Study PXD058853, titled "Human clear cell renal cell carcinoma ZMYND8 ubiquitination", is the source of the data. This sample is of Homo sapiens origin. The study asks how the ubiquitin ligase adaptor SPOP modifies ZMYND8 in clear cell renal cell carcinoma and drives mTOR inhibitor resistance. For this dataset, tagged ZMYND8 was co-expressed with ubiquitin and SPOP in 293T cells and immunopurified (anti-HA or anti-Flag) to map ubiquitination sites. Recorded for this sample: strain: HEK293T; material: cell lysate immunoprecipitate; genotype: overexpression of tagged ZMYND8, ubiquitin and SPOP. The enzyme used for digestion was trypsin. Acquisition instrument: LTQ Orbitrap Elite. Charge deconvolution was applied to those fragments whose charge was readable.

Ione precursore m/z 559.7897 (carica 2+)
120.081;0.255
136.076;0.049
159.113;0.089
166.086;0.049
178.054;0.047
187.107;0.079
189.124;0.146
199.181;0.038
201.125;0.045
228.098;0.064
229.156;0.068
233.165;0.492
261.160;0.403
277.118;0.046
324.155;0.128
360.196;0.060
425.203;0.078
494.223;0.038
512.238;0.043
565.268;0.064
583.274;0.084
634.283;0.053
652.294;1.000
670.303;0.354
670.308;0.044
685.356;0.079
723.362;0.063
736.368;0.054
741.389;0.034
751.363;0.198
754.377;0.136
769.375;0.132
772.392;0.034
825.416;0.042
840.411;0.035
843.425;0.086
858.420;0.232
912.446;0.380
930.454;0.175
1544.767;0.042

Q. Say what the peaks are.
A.
* 189.12 = y2
* 858.42 = y9
* 261.16 = b2
* 685.36 = b6
* 772.39 = b7
* 843.43 = b8
* 930.45 = b9
* 840.41 = y9-H2O
* 754.38 = b7-H2O
* 825.42 = b8-H2O
* 912.45 = b9-H2O
* 233.17 = a2
* 159.11 = internal SV-CO
* 187.11 = internal SV
* 324.16 = internal PPE
* 425.20 = internal PPET
* 512.24 = internal PPETS
* 583.27 = internal PPETSA
* 120.08 = F immonium

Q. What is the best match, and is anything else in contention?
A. {"IFPPETSASVA": "high"}

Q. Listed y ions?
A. y2 and y9.

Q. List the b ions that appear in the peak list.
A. b2, b6, b7, b8 and b9.